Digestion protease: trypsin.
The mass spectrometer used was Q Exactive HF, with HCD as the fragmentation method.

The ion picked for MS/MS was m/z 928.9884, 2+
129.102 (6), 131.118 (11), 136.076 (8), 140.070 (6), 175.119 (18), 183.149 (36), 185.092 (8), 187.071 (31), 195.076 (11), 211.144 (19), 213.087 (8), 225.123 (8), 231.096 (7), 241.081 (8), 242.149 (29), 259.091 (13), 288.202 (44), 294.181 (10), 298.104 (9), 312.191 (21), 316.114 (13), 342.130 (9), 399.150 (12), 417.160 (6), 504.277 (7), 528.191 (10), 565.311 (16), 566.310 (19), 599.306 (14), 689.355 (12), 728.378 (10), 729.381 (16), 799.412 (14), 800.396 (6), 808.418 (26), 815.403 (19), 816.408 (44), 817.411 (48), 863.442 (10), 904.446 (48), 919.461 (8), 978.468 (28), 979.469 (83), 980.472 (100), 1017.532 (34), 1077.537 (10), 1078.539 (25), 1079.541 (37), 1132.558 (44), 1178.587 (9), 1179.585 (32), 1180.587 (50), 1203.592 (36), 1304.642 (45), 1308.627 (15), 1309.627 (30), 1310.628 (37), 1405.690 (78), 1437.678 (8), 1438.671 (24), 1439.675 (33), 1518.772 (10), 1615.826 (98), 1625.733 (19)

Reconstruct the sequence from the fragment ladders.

Precursor m/z = 928.9884, charge = 2+, neutral mass = 1855.962 Da.

y ladder from the C-terminus, baseline water + proton = 19.018:
y1 175.119: +156.101 = R
y2 288.202: +113.083 = L/I
y4 504.277: +216.075 = a gap that fits D + T, or E + S (order open)
y6 689.355: +185.078 = a gap that fits A + N, or G + Q (order open)
y7 817.411: +128.056 = Q
y8 904.446: +87.035 = S
y9 1017.532: +113.086 = L/I
y10 1132.558: +115.026 = D
y11 1203.592: +71.034 = A
y12 1304.642: +101.050 = T
y13 1405.690: +101.048 = T
y14 1518.772: +113.082 = L/I
y15 1615.826: +97.054 = P
Delta mass, final y ion to intact peptide (MH+): 241.14 = a gap that fits L/I + Q (order open)

Combined: <241.14>PLTTADLSQ<185.078><216.075>LR. These steps give only the mass of each gap. Any L could be I.

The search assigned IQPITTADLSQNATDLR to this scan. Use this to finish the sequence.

IQ accounts for the 241.14 gap (calc. 241.143).
NA accounts for the 185.078 gap (calc. 185.080).
TD accounts for the 216.075 gap (calc. 216.075).
Total: 1855.964 Da calculated, 1855.962 Da from the precursor.

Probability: 0.99
What each peak is:
1615.826 y15
1405.690 y13
817.411 y7
904.446 y8
1304.642 y12
1132.558 y10
288.202 y2
1203.592 y11
1017.532 y9
242.149 b2
808.418 y15 2+
312.191 int(PIT)
175.119 y1
599.306 int(PITTAD)
689.355 y6
863.442 y16-H2O 2+
1518.772 y14
294.181 int(PIT-H2O)
225.123 b2-NH3
504.277 y4
800.396 y7-NH3